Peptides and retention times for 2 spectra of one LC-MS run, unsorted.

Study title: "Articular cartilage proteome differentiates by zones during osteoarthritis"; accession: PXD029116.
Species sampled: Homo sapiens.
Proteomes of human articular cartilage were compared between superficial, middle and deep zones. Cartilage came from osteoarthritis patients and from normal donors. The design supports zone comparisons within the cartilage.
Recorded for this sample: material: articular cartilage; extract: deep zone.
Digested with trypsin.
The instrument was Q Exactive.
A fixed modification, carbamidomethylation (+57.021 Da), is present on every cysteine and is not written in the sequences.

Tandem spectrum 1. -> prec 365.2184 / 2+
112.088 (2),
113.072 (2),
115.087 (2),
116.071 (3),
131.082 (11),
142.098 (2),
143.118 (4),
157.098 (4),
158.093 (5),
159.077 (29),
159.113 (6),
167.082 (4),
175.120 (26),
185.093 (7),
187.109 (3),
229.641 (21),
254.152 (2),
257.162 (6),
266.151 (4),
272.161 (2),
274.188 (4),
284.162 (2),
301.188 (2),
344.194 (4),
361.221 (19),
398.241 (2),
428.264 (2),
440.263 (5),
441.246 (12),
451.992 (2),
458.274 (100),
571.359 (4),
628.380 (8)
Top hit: TGLPSVR, confident
Assignments: y1+ +R 175.120, y2+ +V 274.188, y3+ +S 361.221, y4+ +P 458.274, y4++ 229.641, y5+ +L 571.359, y6+ +G 628.380, b2+ +TG 159.077, b3+ +L 272.161, y1-NH3+ 158.093, y2-NH3+ 257.162, y3-NH3+ 344.194, y4-H2O+ 440.263, y4-NH3+ 441.246, b3-H2O+ 254.152, a2+ 131.082, int. PS-CO 157.098, int. SV-CO 159.113, int. PS-H2O 167.082, int. PS 185.093, int. SV 187.109, int. PSV-H2O 266.151, int. PSV 284.162, imm(R-NH3) 112.088
RT (min): 18.9

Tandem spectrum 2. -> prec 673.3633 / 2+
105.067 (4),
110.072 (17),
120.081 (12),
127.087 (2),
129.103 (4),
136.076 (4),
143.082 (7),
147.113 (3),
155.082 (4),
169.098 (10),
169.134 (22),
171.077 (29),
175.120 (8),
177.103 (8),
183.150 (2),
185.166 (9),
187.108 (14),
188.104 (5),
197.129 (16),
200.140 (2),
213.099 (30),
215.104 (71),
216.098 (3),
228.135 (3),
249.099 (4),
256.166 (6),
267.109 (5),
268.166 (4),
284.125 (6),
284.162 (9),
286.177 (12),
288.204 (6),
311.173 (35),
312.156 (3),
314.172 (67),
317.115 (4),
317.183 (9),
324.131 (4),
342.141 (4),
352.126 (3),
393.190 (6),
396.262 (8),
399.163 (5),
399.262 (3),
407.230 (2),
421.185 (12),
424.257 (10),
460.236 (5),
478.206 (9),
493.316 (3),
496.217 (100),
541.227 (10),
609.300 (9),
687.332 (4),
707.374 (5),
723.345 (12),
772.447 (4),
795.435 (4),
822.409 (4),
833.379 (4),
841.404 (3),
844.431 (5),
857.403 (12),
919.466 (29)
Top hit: VDVIPVNLPGEHG, confident
Assignments: y2+ +HG 213.099, y3+ +E 342.141, y4+ +G 399.163, y5+ +P 496.217, y6+ +L 609.300, y7+ +N 723.345, y8+ +V 822.409, y9+ +P 919.466, y9++ 460.236, b2+ +VD 215.104, b3+ +V 314.172, y3-H2O+ 324.131, y5-H2O+ 478.206, a2+ 187.108, a3+ 286.177, int. PG-CO 127.087, int. PG 155.082, int. PV-CO 169.134, int. PV 197.129, int. NL-CO 200.140, int. NL 228.135, int. EH-H2O 249.099, int. EH 267.109, int. LPG 268.166, int. PGE 284.125, int. PVN 311.173, int. PGEH 421.185, int. IPVN 424.257, imm(H) 110.072
RT (min): 27.2